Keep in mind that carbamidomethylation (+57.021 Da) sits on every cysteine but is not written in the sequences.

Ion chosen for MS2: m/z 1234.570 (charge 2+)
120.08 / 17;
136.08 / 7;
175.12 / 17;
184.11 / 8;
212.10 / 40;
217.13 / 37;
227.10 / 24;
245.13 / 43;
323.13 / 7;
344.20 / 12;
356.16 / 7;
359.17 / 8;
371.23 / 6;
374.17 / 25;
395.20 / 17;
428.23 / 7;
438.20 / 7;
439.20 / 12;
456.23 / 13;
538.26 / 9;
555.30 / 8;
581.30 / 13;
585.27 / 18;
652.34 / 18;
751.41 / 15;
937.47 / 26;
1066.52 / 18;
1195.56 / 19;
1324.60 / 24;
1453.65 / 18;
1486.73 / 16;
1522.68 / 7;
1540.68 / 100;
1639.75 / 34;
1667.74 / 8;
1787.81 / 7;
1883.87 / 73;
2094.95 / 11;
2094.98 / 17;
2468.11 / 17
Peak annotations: 175.12 y1 +R, 395.20 y3 +GY, 581.30 y5 +SV, 652.34 y6 +A, 751.41 y7 +V, 937.47 y9 +GE, 1066.52 y10 +E, 1195.56 y11 +E, 1324.60 y12 +E, 1453.65 y13 +E, 1540.68 y14 +S, 1639.75 y15 +V, 1883.87 y17 +PF, 2094.95 y19 +PN, 245.13 b2 +FP, 374.17 b3 +E, 585.27 b5 +PN, 1522.68 y14-H2O, 356.16 b3-H2O, 217.13 a2, 2468.11 precursor, 184.11 internal-PN-CO, 212.10 internal-PN, 227.10 internal-PE, 344.20 internal-PFV, 359.17 internal-NPF, 438.20 internal-PEPN, 456.23 internal-PNPF, 555.30 internal-PNPFV, 120.08 Imm-F, 136.08 Imm-Y
Likeliest peptide: FPEPNPFVSEEEEGEVASVGYR [99%]
Molecular formula: C110H158N26O39
Share of listed intensity explained: 89%
Bond coverage: 15 of 21
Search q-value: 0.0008
Protein match: Eukaryotic translation initiation factor 3 subunit D (LOC118264749, A0A2H1VFC7)
Precursor neutral mass: 2467.125 Da
Order not fixed by the main ion series: F1-P2, P4-N5, P6-F7, G14-E15, S18-V19, G20-Y21

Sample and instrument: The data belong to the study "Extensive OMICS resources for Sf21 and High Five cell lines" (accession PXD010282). The study's record names Spodoptera frugiperda and Trichoplusia ni. Sample details: strain: Sf21; material: cells; extract: tryptic peptides, high pH reversed-phase prefractionated; method: MaxQuant Andromeda peak list, HCD FTMS. Proteolysis: trypsin. Where isotope peaks gave a fragment's charge, it was converted to its singly charged m/z.